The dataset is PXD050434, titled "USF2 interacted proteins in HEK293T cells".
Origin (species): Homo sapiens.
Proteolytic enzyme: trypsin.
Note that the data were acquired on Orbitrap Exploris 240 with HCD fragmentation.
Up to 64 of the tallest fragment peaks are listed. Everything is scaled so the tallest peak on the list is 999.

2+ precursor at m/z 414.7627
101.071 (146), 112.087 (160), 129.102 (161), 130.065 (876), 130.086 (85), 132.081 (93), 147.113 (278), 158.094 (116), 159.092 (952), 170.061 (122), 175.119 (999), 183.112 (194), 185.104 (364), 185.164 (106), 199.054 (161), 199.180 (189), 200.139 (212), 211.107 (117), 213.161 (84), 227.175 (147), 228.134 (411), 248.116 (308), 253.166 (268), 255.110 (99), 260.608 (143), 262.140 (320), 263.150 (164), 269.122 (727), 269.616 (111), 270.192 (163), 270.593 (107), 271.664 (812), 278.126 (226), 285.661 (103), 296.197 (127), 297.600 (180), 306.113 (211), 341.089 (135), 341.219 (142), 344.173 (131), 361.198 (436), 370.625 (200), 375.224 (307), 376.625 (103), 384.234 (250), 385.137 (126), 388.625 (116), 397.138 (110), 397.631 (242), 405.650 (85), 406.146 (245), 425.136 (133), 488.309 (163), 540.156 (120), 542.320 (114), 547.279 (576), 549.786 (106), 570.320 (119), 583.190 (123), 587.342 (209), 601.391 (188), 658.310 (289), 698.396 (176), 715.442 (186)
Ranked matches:
1. LNLLLDK (confidence 0.99)
Mods: none
Chemical formula: C38H69N9O11
Theoretical neutral mass: 827.5117 Da
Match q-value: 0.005
From protein: Unconventional myosin-VI (MYO6, Q9UM54)
Location: 651-657
Species: Homo sapiens
Measured neutral mass: 827.511 Da
Termini: one end was not made by the enzyme
Order not shown by the fragments: none
Assignments: 129.102 = y1-18; 130.086 = y1-17; 147.113 = y1; 200.139 = a2; 211.107 = b2-17; 228.134 = b2; 262.140 = y2; 341.219 = b3; 375.224 = y3; 488.309 = y4; 601.391 = y5; 715.442 = y6